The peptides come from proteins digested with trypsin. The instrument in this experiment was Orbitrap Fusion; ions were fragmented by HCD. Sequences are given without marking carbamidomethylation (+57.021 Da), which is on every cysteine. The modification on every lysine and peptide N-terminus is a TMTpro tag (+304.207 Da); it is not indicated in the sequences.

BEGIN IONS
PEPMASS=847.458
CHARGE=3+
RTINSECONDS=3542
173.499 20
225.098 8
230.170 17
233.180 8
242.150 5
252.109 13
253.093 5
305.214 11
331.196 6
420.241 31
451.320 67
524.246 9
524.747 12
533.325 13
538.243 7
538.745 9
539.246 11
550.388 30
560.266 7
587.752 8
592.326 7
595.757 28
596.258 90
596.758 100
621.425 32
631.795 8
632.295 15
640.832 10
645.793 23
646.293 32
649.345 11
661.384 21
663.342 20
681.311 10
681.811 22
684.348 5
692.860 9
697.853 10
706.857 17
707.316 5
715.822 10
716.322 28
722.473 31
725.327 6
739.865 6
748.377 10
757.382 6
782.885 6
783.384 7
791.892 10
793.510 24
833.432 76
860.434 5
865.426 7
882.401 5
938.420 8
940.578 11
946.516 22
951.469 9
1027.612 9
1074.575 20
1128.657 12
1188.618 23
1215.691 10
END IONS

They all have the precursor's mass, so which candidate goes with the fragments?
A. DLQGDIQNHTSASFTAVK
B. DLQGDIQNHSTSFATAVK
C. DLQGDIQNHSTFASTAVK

The answer is B, DLQGDIQNHSTSFATAVK. The matched b and y ions number 15 for A, 19 for B and 17 for C.

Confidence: 0.99
Peak identities:
internal HS 225.098
internal LQ 242.150
internal NH 252.109
cleaved tag 305.214
b1 420.241
y1 451.320
b2 533.325
y2 550.388
y3 621.425
b3 661.384
b9(2+) 663.342
b10-H2O(2+) 697.853
b10(2+) 706.857
y4 722.473
b11-H2O(2+) 748.377
b11(2+) 757.382
b12-H2O(2+) 791.892
y5 793.510
b5 833.432
b13-H2O(2+) 865.426
y6 940.578
b6 946.516
b15-H2O(2+) 951.469
y7 1027.612
b7 1074.575
y8 1128.657
b8 1188.618
y9 1215.691